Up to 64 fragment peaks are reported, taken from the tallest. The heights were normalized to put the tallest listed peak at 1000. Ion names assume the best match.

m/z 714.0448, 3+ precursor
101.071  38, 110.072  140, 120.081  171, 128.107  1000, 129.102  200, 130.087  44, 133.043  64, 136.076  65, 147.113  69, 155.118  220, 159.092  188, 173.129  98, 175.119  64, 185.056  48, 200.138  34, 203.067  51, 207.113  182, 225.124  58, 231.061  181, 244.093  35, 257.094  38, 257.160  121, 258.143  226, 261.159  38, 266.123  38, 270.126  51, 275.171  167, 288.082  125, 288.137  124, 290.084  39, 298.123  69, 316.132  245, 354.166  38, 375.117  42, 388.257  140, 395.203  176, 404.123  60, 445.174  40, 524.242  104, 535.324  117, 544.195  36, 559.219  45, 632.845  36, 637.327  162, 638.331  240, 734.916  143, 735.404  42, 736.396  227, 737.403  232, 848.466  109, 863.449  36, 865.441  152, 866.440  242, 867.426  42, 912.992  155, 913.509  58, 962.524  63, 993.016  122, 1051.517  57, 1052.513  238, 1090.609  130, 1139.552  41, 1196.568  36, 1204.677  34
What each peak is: 147.113 -> y1, 275.171 -> y2, 388.257 -> y3, 535.324 -> y4, 962.524 -> y8, 1090.609 -> y9, 734.916 -> y13 2+, 848.466 -> y15 2+, 912.992 -> y16 2+, 993.016 -> y17 2+, 316.132 -> b2, 445.174 -> b3, 559.219 -> b4, 129.102 -> y1-H2O, 130.087 -> y1-NH3, 257.160 -> y2-H2O, 258.143 -> y2-NH3, 298.123 -> b2-H2O, 128.107 -> a1, 288.137 -> a2, 244.093 -> internal EN, 261.159 -> internal IF, 266.123 -> internal AGH, 404.123 -> internal C(cam)EN, 101.071 -> Imm-Q, 110.072 -> Imm-H, 120.081 -> Imm-F, 133.043 -> Imm-C(cam)
Candidate: (ac)-LC(cam)ENIAGHLKDAQIFIQK [possible, 45%] / (ac)-LC(cam)ENIAGHLKDAQLFIQK [possible, 45%]

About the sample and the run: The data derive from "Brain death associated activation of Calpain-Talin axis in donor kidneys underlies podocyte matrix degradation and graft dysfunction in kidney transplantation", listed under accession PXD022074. Origin (species): Homo sapiens. The sample: run type: fraction series; material: kidney cortex biopsy, pooled; fraction: gel slice 12. Protease for the digest: trypsin. Spectra from Q Exactive HF.